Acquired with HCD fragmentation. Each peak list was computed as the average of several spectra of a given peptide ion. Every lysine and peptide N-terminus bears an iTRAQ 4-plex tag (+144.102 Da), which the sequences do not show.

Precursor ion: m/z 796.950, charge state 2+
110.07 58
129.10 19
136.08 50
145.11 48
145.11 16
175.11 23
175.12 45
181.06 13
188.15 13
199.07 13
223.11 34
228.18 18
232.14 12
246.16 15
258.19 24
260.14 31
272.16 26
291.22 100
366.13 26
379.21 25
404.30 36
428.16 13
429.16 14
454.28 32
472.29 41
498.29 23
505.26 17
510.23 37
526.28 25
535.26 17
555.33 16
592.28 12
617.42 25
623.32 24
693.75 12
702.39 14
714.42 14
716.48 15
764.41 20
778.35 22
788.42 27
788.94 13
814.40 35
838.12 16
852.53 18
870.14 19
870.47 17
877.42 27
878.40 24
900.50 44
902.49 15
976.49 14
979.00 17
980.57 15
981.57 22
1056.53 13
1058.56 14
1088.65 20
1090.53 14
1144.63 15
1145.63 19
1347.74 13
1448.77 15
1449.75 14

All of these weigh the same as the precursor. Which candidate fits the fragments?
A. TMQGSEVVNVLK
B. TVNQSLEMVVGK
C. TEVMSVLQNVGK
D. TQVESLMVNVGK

(A)
Looking at matched b and y ions, we get 12 for A, 3 for B, 3 for C and 3 for D.

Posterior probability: 99%
Assignments: whole tag = 145.11, b1 = 246.16, y1 = 291.22, y2 = 404.30, b3 = 505.26, y4 = 617.42, y5 = 716.48, b6 = 778.35, b7 = 877.42, b8 = 976.49, y9 = 1088.65, b9 = 1090.53, y11 = 1347.74